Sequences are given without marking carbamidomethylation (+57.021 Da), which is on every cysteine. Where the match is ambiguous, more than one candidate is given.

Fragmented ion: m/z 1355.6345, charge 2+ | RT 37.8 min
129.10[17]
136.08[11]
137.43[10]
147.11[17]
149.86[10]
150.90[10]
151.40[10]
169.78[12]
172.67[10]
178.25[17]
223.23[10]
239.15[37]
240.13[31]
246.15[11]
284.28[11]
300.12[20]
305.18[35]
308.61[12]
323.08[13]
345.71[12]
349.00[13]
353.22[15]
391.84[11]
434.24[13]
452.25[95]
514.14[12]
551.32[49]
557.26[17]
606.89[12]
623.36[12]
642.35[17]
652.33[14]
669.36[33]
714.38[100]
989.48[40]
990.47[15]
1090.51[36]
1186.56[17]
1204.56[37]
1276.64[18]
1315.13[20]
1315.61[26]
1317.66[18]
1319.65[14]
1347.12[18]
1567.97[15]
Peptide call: QKSETISTQDM[Oxidation]QLNTGW[Dioxidation]YVFGTK
Probability: 0.40
Observed mass: 2709.254 Da
Assigned peaks: 129.10 y1-18, 136.08 imm. Y, 147.11 y1, 239.15 b2-18, 240.13 b2-17, 305.18 y3, 434.24 y4-18, 452.25 y4, 551.32 y5, 557.26 b5-17, 669.36 b6-18, 714.38 y6, 989.48 y8, 1090.51 y9, 1186.56 y10-18, 1204.56 y10, 1347.12 precursor-17^2

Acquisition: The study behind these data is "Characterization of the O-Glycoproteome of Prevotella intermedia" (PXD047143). The sample analysed here came from Prevotella intermedia ATCC 25611 = DSM 20706. Recorded for this sample: strain: ATCC 25611. Protease for the digest: trypsin. What were the spectra measured on? Orbitrap Fusion Lumos.